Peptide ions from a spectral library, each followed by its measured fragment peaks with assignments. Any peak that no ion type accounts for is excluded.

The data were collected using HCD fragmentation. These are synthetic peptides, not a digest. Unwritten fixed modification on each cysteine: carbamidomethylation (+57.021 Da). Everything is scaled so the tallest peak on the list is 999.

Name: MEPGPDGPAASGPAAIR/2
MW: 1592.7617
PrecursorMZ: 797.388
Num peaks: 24
155.082 52 PG internal
175.119 38 y1
213.087 27 PD internal
233.095 41 a2
261.091 42 b2
270.109 54 GPD internal
367.161 215 PGPD internal
424.184 38 PGPDG internal
527.331 29 y5
581.304 28 y13-H2O^2
584.352 71 y6
590.311 190 y13^2
618.820 114 y14^2
658.343 72 y15-H2O^2
667.347 999 y15^2
671.383 158 y7
742.421 97 y8
813.458 30 y9
910.511 181 y10
967.532 309 y11
1082.557 48 y12
1179.609 48 y13
1236.633 46 y14
1333.688 46 y15
Assignment confidence: confident, 99%

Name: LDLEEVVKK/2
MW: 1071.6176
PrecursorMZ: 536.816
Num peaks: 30
129.102 712 y1-H2O
130.086 153 y1-NH3
147.113 256 y1
201.123 964 a2
215.139 195 LE-CO internal
228.171 334 VK internal
229.118 999 b2
243.134 280 LE internal
257.197 157 y2-H2O
259.092 205 EE internal
275.208 709 y2
328.187 81 EVV internal
340.150 153 DLE-H2O internal
342.202 107 b3
358.161 490 DLE internal
372.177 343 LEE internal
374.276 431 y3
422.760 164 y7^2
443.251 103 a4
457.229 121 EEVV internal
471.245 316 b4
473.345 261 y4
480.274 98 y8^2
487.204 380 DLEE internal
584.377 96 y5-H2O
602.388 469 y5
713.420 98 y6-H2O
731.430 534 y6
844.514 458 y7
959.541 471 y8
Assignment confidence: confident, 99%

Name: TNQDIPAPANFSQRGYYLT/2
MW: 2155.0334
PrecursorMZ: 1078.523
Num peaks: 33
216.098 65 b2
243.109 38 NQ internal
244.093 40 QD internal
344.156 88 b3
357.176 61 QDI internal
358.135 57 NQD internal
441.171 53 b4-H2O
442.156 86 b4-NH3
459.183 515 b4
544.272 198 a5
554.257 111 b5-H2O
555.240 132 b5-NH3
572.267 381 b5
708.851 45 y12^2
740.358 112 b7
792.894 213 y14^2
849.434 58 y15^2
872.410 36 b16-NH3^2
880.923 37 b16^2
953.940 42 b17-NH3^2
962.455 133 b17^2
987.486 50 y8
1010.488 44 b18-NH3^2
1018.995 93 b18^2
1019.496 139 y18-NH3^2
1069.522 41 precursor-H2O^2
1070.017 74 precursor-NH3^2
1134.558 36 y9
1248.598 46 y10
1416.691 302 y12
1487.732 54 y13
1567.754 38 y14-NH3
1584.781 999 y14
Assignment confidence: confident, 99%

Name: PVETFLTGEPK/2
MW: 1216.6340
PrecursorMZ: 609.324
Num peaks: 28
120.081 23 immonium F
129.103 29 y1-H2O
147.113 23 y1
169.133 642 a2
197.128 411 b2
201.124 21 VE-CO internal
226.156 36 y2-H2O
229.118 22 VE internal
244.165 301 y2
326.171 210 b3
409.208 29 b4-H2O
427.219 85 b4
430.228 67 y4
531.277 118 y5
546.291 23 a5
556.274 43 b5-H2O
574.288 55 b5
600.321 154 precursor-H2O^2
644.362 161 y6
687.374 43 b6
788.423 22 b7
791.429 155 y7
892.477 330 y8
956.470 29 b9-H2O
974.481 65 b9
1003.512 87 y9-H2O
1021.520 999 y9
1120.587 244 y10
Assignment confidence: confident, 99%

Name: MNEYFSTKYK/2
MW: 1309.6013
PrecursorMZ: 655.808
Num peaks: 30
120.081 116 immonium F
129.102 474 y1-H2O
130.086 105 y1-NH3
136.076 250 immonium Y
147.113 224 y1
216.098 106 NE-CO internal
218.096 85 a2
226.082 105 NE-H2O internal
229.064 290 b2-NH3
230.150 215 TK internal
244.093 308 NE internal
246.091 896 b2
310.176 310 y2
317.182 103 STK internal
358.106 203 b3-NH3
375.133 633 b3
407.156 180 NEY internal
438.271 213 y3
480.247 82 STKY internal
524.260 126 y8-H2O^2
539.319 219 y4
590.287 177 y9^2
626.350 628 y5
647.296 87 precursor-NH3^2
773.419 999 y6
936.483 841 y7
1047.513 132 y8-H2O
1065.524 592 y8
1162.548 89 y9-NH3
1179.566 350 y9
Assignment confidence: confident, 99%